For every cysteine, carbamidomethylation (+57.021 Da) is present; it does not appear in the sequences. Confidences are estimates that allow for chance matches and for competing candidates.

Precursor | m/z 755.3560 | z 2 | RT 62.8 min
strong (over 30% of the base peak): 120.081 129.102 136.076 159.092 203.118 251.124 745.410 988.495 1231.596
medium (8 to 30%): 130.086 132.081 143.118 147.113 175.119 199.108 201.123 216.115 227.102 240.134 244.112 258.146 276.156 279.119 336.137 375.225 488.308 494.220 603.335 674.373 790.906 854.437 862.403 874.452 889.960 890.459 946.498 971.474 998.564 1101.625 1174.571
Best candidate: FMGWNEAADLVEK [99%]
Molecular formula: C68H100N16O21S | Calculated monoisotopic mass: 1508.6970 Da | Share of listed intensity explained: 62% | Backbone bonds with an ion: 11 of 12 | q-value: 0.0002 | Order not shown by the fragments: F1-M2
Identified fragments: [(120.081, "immonium F"), (129.102, "y1-H2O"), (130.086, "y1-NH3"), (147.113, "y1"), (159.092, "immonium W"), (251.124, "a2"), (258.146, "y2-H2O"), (276.156, "y2"), (279.119, "b2"), (336.137, "b3"), (375.225, "y3"), (488.308, "y4"), (603.335, "y5"), (674.373, "y6"), (745.410, "y7"), (874.452, "y8"), (971.474, "y9-NH3"), (988.495, "y9"), (1174.571, "y10"), (1231.596, "y11")]

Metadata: Protease for the digest: trypsin. Fragmentation was carried out by HCD, with Orbitrap Exploris 480 as the instrument.